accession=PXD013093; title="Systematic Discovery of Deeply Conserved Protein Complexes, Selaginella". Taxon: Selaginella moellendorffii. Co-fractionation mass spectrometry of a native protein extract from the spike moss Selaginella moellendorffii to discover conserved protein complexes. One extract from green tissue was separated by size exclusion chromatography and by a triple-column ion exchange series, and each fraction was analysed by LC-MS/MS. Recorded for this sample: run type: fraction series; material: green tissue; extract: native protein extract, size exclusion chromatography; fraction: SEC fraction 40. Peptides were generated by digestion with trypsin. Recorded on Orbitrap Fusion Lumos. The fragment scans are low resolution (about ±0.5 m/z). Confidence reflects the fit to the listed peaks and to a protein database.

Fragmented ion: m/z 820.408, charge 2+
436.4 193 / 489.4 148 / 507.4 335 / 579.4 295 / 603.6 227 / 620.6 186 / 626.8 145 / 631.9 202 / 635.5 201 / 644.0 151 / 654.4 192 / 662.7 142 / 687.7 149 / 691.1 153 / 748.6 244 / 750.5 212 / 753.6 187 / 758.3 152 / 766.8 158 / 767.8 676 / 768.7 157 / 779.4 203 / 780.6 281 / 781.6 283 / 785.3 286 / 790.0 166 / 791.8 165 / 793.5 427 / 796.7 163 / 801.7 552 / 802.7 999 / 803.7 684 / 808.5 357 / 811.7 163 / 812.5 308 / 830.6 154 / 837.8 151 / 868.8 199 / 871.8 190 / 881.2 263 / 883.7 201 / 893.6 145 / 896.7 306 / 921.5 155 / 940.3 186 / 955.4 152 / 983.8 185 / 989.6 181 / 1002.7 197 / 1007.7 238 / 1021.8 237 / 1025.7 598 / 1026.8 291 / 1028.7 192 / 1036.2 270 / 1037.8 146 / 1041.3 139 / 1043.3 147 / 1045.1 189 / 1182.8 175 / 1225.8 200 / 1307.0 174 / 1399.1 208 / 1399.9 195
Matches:
#1 ELGDSLEEFLATSTK [confident]
Modifications: none
Calculated mass: 1638.7988 Da
Explained intensity: 23%
Protein's organism: Selaginella moellendorffii
Observed mass: 1638.801 Da
Order not shown by the fragments: E1-D4, S5-L6, T12-K15
Peak identities: 436.4 y4; 489.4 y5-H2O; 507.4 y5; 620.6 y6; 750.5 y7-NH3; 767.8 y7; 768.7 y7 13C; 811.7 precursor-H2O 2+; 896.7 y8; 1002.7 b9-H2O; 1025.7 y9; 1026.8 y9 13C; 1225.8 y11